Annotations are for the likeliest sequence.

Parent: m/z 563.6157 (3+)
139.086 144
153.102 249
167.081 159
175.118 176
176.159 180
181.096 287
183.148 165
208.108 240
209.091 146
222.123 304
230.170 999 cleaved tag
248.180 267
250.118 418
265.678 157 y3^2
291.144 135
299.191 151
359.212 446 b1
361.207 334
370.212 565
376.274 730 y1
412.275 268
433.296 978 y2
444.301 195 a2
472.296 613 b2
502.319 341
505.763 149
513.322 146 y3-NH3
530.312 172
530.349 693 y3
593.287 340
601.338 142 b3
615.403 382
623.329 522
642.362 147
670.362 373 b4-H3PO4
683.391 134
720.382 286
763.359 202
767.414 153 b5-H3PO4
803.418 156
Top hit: [TMT6plex]-ELES[Phospho]PLT[Phospho]PGK[TMT6plex]
Confidence in the match: 0.99
Mass error: +0.7 ppm | Share of listed intensity explained: 44% | Protein's organism: Homo sapiens | Observed mass: 1687.825 Da | Order not shown by the fragments: S4-T7

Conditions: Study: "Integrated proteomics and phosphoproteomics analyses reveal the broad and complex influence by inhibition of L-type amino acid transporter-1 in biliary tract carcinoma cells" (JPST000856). The sample is from Homo sapiens. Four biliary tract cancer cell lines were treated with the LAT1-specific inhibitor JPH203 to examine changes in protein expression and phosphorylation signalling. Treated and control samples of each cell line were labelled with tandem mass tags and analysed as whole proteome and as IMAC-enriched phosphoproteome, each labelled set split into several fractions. Enzyme: trypsin. The instrument in this experiment was Q Exactive.